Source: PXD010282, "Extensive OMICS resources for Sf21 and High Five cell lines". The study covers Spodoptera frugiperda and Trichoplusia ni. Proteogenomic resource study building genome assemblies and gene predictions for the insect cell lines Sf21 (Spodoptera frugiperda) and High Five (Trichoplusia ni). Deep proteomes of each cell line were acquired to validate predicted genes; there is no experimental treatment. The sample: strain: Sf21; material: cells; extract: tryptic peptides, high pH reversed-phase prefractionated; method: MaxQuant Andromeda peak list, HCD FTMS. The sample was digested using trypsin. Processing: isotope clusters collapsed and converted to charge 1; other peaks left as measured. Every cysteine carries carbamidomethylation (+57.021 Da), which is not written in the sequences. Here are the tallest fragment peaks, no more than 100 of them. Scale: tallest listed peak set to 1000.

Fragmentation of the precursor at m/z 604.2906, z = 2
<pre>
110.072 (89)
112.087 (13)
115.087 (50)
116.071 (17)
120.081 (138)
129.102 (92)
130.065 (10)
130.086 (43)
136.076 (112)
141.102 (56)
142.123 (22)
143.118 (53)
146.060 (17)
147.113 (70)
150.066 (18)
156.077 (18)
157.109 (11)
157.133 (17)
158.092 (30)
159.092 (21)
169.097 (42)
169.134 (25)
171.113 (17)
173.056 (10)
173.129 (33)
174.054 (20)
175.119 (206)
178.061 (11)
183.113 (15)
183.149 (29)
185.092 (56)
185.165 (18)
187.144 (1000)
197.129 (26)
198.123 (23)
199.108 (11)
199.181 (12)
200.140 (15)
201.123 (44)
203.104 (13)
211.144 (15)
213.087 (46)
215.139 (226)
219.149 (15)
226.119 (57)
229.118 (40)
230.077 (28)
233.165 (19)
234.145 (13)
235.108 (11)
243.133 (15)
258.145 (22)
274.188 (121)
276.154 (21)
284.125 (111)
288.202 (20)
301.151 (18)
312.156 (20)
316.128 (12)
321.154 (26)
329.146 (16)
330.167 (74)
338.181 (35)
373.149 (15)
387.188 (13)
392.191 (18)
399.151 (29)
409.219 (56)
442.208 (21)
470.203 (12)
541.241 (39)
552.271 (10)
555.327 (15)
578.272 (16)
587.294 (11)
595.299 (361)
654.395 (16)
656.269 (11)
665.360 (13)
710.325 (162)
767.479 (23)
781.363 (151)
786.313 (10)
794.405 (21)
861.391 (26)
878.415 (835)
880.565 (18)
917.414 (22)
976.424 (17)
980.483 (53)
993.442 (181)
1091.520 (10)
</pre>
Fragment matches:
mz,ion
175.119,y1
338.181,y2
409.219,y3
595.299,y4
710.325,y5
781.363,y6
878.415,y7
993.442,y8
215.139,b2
330.167,b3
157.109,y1-H2O
158.092,y1-NH3
321.154,y2-NH3
392.191,y3-NH3
578.272,y4-NH3
861.391,y7-NH3
976.424,y8-NH3
197.129,b2-H2O
312.156,b3-H2O
187.144,a2
141.102,internal PA-CO
169.097,internal PA
185.092,internal DP-CO
201.123,internal LD-CO
213.087,internal DP
229.118,internal LD
235.108,internal AY
284.125,internal DPA
373.149,internal ADW
399.151,internal DPAD
470.203,internal PADW
541.241,internal PADWA
112.087,R-NH3 immonium
136.076,Y immonium
159.092,W immonium
Proposed peptides:
  TLDPADWAYR - very strong, 99%
Molecular formula: C55H78N14O17; Monoisotopic mass: 1206.5669 Da; Error: -0.2 ppm; Matched intensity: 72%; Bonds covered: 8 of 9; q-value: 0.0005; Neutral mass: 1206.567 Da; Stretches of unproven order: T1-L2